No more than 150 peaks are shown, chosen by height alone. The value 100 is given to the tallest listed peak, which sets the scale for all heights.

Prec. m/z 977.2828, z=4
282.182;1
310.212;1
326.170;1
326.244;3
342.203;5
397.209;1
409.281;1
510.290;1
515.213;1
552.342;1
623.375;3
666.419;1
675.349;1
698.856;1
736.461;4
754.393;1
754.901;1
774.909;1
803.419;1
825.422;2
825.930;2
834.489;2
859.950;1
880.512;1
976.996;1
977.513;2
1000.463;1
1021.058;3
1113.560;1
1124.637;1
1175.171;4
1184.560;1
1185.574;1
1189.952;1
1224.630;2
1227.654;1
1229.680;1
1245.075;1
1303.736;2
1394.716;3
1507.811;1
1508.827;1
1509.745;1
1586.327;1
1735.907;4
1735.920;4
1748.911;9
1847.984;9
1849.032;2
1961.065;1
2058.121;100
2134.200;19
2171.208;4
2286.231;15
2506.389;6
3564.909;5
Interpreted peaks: 834.489 y(7), 774.909 y(13)^2, 825.422 y(14)^2 +T, 1748.911 y(15) +V, 1847.984 y(16) +V, 1961.065 y(17) +L, 2058.121 y(18) +P, 2171.208 y(19) +I, 2286.231 y(20) +D, 3564.909 y(32), 342.203 b(3) +ILD, 552.342 b(5) +PI, 623.375 b(6) +A, 736.461 b(7) +I, 1507.811 b(14), 754.393 b(14)^2, 1735.907 b(16) +LD, 859.950 b(16)-17^2, 1021.058 b(19)-18^2, 282.182 internal-PIA, 310.212 internal-PLV, 326.170 internal-LDP, 397.209 internal-DPIA, 409.281 internal-PLVV, 754.901 b(14)^2 isotope, 825.930 y(14)^2 isotope, 1508.827 b(14) isotope
Matches:
#1 ILDPIAIKEIDDNGLDIPLVVTNMTRPDSMTVIKR | fairly high, 90%
Modifications: none; Elemental formula: C171H293N45O54S2; Calculated mass: 3905.1006 Da; Explained intensity: 74%; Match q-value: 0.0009; Protein match: Putative aspartokinase (NVIE_021110, A0A060HLL3)

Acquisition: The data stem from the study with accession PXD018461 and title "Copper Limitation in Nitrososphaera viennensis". Organism(s): Nitrososphaera viennensis EN76. Recorded for this sample: strain: EN76; material: cells; treatment: copper limitation (TETA chelator); time: 13 days; extract: TRIzol protein extract. Proteolysis: trypsin. The mass spectrometer was Q Exactive Plus. Processing: isotope clusters collapsed and converted to charge 1; other peaks left as measured.